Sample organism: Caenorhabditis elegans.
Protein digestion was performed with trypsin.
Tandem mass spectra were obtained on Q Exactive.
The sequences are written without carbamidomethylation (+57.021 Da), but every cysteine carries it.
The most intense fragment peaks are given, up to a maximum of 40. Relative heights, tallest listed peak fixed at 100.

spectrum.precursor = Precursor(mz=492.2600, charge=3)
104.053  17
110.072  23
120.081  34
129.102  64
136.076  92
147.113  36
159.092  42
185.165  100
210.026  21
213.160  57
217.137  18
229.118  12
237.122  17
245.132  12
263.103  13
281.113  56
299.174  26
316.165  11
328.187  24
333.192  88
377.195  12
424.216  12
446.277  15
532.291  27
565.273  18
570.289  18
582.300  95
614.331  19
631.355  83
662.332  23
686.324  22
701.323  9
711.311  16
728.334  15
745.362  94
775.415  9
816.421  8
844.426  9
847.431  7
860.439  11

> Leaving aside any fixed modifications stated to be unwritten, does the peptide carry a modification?
No, none.

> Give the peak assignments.
mz,ion
147.11,y1 +K
333.19,y2 +W
446.28,y3 +I
631.36,y5 +NA
582.30,b5
745.36,b6 +Y
844.43,b7 +V
129.10,y1-H2O
316.17,y2-NH3
614.33,y5-NH3
565.27,b5-NH3
728.33,b6-NH3
136.08,imm(Y)
159.09,imm(W)

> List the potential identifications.
1. NVRPDYVNAIWK | 90%

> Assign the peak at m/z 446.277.
Peak at m/z 446.277, assigned y3: the last 3 residues (IWK), charge 1+.

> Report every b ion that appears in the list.
b5, b6 and b7.

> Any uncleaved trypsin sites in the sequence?
Count: 0.

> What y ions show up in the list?
y1, y2, y3 and y5.